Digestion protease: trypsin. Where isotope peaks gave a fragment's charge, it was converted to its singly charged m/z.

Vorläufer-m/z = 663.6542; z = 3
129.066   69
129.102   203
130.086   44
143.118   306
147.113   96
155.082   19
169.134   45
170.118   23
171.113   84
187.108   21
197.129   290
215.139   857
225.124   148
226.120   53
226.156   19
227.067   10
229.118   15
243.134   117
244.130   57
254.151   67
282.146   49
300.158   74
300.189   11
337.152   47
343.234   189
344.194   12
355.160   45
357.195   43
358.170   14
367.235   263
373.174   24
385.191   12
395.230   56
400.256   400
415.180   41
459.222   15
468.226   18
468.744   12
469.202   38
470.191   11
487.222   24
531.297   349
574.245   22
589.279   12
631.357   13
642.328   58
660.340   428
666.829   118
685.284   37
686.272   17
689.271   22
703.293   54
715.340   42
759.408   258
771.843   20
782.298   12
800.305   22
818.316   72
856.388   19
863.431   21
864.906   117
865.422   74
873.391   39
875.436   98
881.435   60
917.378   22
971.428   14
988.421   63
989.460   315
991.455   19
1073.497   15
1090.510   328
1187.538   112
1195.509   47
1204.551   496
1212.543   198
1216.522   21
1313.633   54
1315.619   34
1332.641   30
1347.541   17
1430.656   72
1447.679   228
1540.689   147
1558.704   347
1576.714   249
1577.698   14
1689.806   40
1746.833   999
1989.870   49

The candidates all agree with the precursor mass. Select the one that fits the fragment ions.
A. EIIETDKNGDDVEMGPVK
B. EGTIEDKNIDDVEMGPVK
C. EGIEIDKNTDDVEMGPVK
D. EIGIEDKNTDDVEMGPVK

Option D, EIGIEDKNTDDVEMGPVK.

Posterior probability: 99%
Peak identities:
1746.833: y16
215.139: a2
1204.551: y11
660.340: y6
400.256: y4
531.297: y5
1558.704: y14-H2O
1090.510: y10
989.460: y9
143.118: int. IG-CO
197.129: int. PV
759.408: y7
1576.714: y14
1447.679: y13
129.102: y1-H2O
1212.543: b11-H2O
343.234: y3
225.124: b2-H2O
666.829: y12^2
243.134: b2
864.906: y16-H2O^2
1187.538: y11-NH3
147.113: y1
171.113: int. IG
300.158: b3
1430.656: y13-NH3
254.151: int. GPV
881.435: b8-H2O
642.328: y6-H2O
244.130: int. DK
395.230: b4-H2O
282.146: b3-H2O
169.134: int. PV-CO
355.160: int. EDK-H2O
130.086: y1-NH3
715.340: y13-H2O^2
415.180: int. GIED
1689.806: y15
1315.619: y12-NH3
1332.641: y12
373.174: int. EDK
155.082: int. GP
459.222: int. DKNT
229.118: int. VE
1073.497: y10-NH3
358.170: int. DKN
344.194: int. KNT
385.191: int. MGPV